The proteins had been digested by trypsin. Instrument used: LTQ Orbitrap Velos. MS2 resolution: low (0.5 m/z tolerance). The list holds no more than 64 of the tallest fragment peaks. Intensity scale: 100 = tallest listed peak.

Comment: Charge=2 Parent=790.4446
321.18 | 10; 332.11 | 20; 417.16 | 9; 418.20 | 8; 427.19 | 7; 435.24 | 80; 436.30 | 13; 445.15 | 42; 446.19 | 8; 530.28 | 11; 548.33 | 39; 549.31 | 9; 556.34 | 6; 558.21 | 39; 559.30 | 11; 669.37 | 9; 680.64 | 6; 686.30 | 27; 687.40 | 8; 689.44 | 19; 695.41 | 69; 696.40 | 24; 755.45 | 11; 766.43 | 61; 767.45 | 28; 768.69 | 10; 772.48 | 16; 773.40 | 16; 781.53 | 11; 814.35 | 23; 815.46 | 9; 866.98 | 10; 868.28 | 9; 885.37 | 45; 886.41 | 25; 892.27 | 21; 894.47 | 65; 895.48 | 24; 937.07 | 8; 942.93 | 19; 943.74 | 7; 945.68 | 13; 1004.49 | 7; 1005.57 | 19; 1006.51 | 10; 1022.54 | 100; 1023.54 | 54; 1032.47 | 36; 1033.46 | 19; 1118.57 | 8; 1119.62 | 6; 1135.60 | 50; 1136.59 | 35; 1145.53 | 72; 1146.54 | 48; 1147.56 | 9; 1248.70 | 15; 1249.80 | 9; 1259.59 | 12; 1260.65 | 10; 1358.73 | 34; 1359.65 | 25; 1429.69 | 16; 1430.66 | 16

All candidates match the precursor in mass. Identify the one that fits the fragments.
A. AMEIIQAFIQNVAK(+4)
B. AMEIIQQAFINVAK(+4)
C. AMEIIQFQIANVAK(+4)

B

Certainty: 0.99
Assigned peaks:
mz,ion
321.18,y3
332.11,b3
417.16,a4 or y4-H2O
427.19,b4-H2O
435.24,y4
436.30,y4 isotope
445.15,b4
446.19,b4 isotope
530.28,a5 or y5-H2O
548.33,y5
549.31,y5 isotope
558.21,b5
559.30,b5 isotope
669.37,b6-NH3
686.30,b6
687.40,b6 isotope
689.44,y12++
695.41,y6
696.40,y6 isotope
766.43,y7
767.45,y7 isotope
781.53,prec-H2O++
814.35,b7
815.46,b7 isotope
868.28,b8-NH3
885.37,b8
886.41,b8 isotope
894.47,y8
895.48,y8 isotope
1022.54,y9
1023.54,y9 isotope
1032.47,b9
1033.46,b9 isotope
1118.57,y10-NH3
1119.62,y10-NH3 isotope
1135.60,y10
1136.59,y10 isotope
1145.53,b10
1146.54,b10 isotope
1248.70,y11
1249.80,y11 isotope
1259.59,b11
1260.65,b11 isotope
1358.73,b12
1359.65,b12 isotope
1429.69,b13
1430.66,b13 isotope